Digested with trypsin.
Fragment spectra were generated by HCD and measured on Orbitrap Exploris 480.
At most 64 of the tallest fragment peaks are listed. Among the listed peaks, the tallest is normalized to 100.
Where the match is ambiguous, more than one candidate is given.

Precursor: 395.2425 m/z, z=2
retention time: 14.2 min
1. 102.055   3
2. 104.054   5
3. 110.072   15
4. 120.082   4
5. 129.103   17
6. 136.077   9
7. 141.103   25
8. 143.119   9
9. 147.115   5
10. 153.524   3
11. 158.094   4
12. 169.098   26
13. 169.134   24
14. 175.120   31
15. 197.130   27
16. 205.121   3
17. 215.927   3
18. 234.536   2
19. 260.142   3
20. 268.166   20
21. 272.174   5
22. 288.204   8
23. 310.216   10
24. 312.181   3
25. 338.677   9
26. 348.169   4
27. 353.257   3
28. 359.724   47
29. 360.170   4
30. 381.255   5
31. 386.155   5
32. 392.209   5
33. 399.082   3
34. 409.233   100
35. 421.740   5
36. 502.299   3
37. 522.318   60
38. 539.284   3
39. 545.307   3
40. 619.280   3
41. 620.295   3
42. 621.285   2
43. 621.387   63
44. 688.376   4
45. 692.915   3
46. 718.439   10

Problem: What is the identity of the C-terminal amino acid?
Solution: The residue is arginine (R).

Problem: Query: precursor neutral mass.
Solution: 788.470 Da, where the mass equals 2 times (m/z − 1.00728).

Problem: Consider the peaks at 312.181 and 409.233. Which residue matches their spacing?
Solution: The gap is 97.052, which matches proline (P), residue mass 97.053.

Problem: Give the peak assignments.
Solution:
110.072 Imm-H
141.103 a2
158.094 y1-NH3
169.098 b2
169.134 int(PV-CO)
175.120 y1
197.130 int(PV)
268.166 b3
310.216 int(PVL)
312.181 y2
353.257 a4
359.724 y6²⁺
381.255 b4
392.209 y3-NH3
409.233 y3
522.318 y4
621.387 y5
718.439 y6

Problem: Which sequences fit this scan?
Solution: APVLPHR 99%

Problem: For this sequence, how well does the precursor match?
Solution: The mass error is +6.0 ppm, as the calculated m/z is 395.2401.

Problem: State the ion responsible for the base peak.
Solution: The m/z 409.233 peak is y3, meaning the last 3 residues (PHR), charge 1+.